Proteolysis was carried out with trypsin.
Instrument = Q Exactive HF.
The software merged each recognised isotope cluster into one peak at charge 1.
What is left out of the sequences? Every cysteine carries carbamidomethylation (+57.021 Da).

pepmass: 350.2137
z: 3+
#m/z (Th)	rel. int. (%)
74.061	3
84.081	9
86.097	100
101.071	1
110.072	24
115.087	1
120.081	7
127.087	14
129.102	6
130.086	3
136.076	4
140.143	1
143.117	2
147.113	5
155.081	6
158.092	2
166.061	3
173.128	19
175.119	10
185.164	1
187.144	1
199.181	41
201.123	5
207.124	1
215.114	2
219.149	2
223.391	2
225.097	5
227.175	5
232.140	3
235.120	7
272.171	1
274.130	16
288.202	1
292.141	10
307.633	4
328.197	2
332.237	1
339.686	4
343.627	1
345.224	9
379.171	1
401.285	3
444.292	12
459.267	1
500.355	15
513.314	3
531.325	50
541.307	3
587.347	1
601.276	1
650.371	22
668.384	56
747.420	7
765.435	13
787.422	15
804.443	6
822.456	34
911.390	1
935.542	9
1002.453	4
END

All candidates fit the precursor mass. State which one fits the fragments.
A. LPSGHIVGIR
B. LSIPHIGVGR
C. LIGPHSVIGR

Chosen: C (LIGPHSVIGR). Matched b and y ions stand at 5 for A, 4 for B and 10 for C.

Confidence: 99%
Explained peaks:
* 86.097 = immonium L/I
* 110.072 = immonium H
* 127.087 = int. GP-CO
* 155.081 = int. GP
* 158.092 = y1-NH3
* 175.119 = y1
* 199.181 = a2
* 207.124 = int. PH-CO
* 215.114 = y2-NH3
* 225.097 = int. HS
* 227.175 = b2
* 232.140 = y2
* 235.120 = int. PH
* 292.141 = int. GPH
* 328.197 = y3-NH3
* 345.224 = y3
* 379.171 = int. GPHS
* 444.292 = y4
* 459.267 = y9-H2O++
* 513.314 = y5-H2O
* 531.325 = y5
* 650.371 = y6-H2O
* 668.384 = y6
* 747.420 = y7-H2O
* 765.435 = y7
* 804.443 = y8-H2O
* 822.456 = y8
* 935.542 = y9